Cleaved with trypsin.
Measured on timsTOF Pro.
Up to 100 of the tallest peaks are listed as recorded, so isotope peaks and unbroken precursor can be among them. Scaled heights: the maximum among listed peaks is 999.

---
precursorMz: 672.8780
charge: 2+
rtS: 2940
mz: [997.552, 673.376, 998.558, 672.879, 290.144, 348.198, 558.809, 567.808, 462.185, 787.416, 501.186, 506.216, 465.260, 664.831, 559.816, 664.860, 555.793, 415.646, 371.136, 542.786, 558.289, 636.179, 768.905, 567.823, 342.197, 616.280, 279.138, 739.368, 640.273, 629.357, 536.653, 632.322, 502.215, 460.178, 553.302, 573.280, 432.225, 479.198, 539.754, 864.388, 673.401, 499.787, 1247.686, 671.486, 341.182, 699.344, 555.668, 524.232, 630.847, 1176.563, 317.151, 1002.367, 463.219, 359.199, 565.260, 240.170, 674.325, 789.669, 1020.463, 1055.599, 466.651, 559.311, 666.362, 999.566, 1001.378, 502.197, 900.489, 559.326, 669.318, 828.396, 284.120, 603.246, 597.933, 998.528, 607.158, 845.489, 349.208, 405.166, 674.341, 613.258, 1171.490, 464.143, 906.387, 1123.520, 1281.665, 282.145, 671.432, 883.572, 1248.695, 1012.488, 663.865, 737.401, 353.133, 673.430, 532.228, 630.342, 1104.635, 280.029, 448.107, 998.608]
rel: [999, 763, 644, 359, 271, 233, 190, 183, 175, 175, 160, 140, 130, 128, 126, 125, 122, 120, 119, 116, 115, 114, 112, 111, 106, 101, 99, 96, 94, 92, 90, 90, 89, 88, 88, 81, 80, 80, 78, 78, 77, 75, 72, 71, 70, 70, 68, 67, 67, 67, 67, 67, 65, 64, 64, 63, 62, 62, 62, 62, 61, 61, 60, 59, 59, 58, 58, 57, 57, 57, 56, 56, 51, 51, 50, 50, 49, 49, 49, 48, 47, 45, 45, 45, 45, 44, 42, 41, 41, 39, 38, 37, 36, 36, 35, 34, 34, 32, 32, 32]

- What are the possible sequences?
  PIHPIIIVGDDR (prob. 0.99)

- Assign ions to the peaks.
  290.144	y2 +DR
405.166	y3 +D
462.185	y4 +G
787.416	y7 +IIV
900.489	y8 +I
997.552	y9 +P
567.808	y10++ +H
1247.686	y11 +I
348.198	b3 +PIH
883.572	b8
1055.599	b10 +GD
558.809	y10-H2O++
663.865	p-H2O++
672.879	p++
559.311	y10-H2O++ iso1
998.558	y9 iso1
999.566	y9 iso2
1248.695	y11 iso1

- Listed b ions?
  b3, b8 and b10.

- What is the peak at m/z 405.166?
  Peak at m/z 405.166, assigned y3: the last 3 residues (DDR), charge 1+.

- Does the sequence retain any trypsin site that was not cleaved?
  None present.